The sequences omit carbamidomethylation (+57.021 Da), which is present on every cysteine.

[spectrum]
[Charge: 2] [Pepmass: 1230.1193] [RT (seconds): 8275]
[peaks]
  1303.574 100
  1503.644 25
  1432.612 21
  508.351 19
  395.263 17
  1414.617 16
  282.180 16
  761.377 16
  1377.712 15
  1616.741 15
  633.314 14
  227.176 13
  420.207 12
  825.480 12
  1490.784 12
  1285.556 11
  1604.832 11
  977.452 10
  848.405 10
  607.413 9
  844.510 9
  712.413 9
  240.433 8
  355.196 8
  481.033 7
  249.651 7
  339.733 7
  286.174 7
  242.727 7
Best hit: ILLSVVSMLAEPNDESGANVDASK
Reliability: 90%
PTMs: none | Calculated mass: 2458.2261 Da | Precursor mass error: -0.8 ppm | Matched intensity: 70% | Bond coverage: 10 of 23 | Protein match: Ubiquitin-conjugating enzyme E2 G2 (UBE2G2, P60604) | Taxon: Homo sapiens | Measured neutral mass: 2458.224 Da | Stretches of unproven order: L3-M8, P12-D14, G17-A18, N19-V20, D21-K24
Fragment annotation: 227.176 = b2, 286.174 = int SVV, 420.207 = y4, 508.351 = b5-H2O, 607.413 = b6-H2O, 633.314 = y6, 761.377 = y8, 825.480 = b8-H2O, 848.405 = y9, 977.452 = y10, 1285.556 = y13-H2O, 1303.574 = y13, 1414.617 = y14-H2O, 1432.612 = y14, 1503.644 = y15, 1616.741 = y16

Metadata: The specimen is from Homo sapiens. Sample conditions: material: retinal pigment epithelium, organelle-enriched fraction; clinical group: early AMD (Minnesota Grading System stage 2). The protein sample was treated with trypsin for digestion. MS/MS acquired on Orbitrap Fusion Lumos.